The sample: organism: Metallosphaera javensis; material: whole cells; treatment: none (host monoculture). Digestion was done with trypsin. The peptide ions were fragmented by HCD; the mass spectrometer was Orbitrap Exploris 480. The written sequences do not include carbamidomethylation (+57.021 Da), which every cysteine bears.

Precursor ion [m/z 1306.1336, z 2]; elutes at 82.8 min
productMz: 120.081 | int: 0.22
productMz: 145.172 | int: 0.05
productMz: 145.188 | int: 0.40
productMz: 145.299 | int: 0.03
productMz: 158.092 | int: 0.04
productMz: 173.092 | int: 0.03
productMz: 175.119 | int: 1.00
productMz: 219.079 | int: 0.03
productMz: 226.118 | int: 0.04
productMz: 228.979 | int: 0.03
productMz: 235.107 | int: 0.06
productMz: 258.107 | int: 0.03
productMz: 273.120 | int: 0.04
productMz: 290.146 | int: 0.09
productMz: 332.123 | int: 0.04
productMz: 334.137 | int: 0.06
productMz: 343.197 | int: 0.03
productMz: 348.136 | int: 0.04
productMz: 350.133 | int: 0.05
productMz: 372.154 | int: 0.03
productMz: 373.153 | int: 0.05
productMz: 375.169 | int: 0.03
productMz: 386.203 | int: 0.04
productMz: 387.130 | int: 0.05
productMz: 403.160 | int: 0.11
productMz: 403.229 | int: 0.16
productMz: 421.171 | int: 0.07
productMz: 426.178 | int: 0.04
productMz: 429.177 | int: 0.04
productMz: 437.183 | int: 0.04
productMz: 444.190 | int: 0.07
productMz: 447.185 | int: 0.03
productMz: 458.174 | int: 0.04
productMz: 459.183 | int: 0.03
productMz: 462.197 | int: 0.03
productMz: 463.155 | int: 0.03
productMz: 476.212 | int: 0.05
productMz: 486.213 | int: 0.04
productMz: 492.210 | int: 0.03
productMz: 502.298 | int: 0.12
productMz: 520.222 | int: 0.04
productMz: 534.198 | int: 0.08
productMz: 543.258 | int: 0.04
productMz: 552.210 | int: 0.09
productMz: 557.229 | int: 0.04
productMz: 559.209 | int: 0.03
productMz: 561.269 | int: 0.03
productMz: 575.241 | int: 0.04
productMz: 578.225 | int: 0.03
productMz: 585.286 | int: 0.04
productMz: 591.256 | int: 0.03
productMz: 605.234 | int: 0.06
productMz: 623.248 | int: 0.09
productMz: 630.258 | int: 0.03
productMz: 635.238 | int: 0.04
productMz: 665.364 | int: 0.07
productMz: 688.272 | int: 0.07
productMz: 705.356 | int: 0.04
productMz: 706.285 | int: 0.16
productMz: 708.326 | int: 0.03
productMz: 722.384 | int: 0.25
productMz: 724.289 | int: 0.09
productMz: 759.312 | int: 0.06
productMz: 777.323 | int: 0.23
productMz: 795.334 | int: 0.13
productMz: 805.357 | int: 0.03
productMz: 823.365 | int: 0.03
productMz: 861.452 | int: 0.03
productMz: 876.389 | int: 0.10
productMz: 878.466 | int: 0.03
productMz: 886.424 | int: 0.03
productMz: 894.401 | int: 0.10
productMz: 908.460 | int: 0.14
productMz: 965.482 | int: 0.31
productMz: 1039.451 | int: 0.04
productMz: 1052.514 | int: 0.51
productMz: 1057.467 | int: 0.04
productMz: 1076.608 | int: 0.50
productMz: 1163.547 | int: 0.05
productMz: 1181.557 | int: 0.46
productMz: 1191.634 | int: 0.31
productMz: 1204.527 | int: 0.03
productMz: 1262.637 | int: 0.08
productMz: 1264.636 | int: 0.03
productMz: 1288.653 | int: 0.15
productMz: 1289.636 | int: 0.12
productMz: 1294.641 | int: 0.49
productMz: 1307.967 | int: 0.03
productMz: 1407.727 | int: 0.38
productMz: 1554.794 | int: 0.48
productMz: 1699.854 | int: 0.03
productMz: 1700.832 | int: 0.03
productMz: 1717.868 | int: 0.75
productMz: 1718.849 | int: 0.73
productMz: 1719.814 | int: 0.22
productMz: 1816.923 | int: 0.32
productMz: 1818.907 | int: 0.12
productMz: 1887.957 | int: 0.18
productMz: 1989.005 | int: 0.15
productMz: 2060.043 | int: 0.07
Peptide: ADFSMATAVYFLLESGWGYVLDR
How sure: 0.99
Other possibilities: none
Matched intensity: 66% | Cleavages seen: 20 of 22 | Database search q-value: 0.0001 | Precursor neutral mass: 2610.253 Da | Order taken from the database: A1-F3
Labelled peaks: 120.081 [imm(F)]; 158.092 [y1-NH3]; 173.092 [internal-AT]; 175.119 [y1]; 219.079 [internal-SM]; 235.107 [internal-FS]; 273.120 [y2-NH3]; 290.146 [y2]; 332.123 [internal-DFS-H2O]; 334.137 [b3]; 343.197 [internal-ATAV]; 350.133 [internal-DFS]; 375.169 [internal-MATA]; 386.203 [y3-NH3]; 403.160 [b4-H2O]; 403.229 [y3]; 421.171 [b4]; 437.183 [internal-FSMA]; 502.298 [y4]; 534.198 [b5-H2O]; 552.210 [b5]; 605.234 [b6-H2O]; 623.248 [b6]; 665.364 [y5]; 705.356 [y6-NH3]; 706.285 [b7-H2O]; 722.384 [y6]; 724.289 [b7]; 777.323 [b8-H2O]; 795.334 [b8]; 876.389 [b9-H2O]; 894.401 [b9]; 908.460 [y7]; 965.482 [y8]; 1039.451 [b10-H2O]; 1052.514 [y9]; 1057.467 [b10]; 1163.547 [y10-H2O]; 1181.557 [y10]; 1204.527 [b11]; 1294.641 [y11]; 1407.727 [y12]; 1554.794 [y13]; 1699.854 [y14-H2O]; 1700.832 [y14-NH3]; 1717.868 [y14]; 1816.923 [y15]; 1887.957 [y16]; 1989.005 [y17]; 2060.043 [y18]